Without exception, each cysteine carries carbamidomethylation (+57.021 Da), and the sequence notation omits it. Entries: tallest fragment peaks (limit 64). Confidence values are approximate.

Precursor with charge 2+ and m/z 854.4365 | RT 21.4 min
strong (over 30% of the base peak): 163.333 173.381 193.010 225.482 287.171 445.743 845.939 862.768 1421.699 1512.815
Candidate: KGTPYEVATQGSVNTR (weak)
Ion assignments:
- p-NH3++, 845.939
- y13, 1421.699
- b3, 287.171

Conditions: The material is from Ferrimicrobium acidiphilum DSM 19497. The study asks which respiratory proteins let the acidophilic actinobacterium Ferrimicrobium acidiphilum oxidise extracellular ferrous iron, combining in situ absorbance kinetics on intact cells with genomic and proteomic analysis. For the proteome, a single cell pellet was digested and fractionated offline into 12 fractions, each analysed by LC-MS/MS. Sample conditions: strain: DSM 19497; material: cells. Proteolysis: trypsin. Spectra from Orbitrap Fusion, fragmentation method HCD.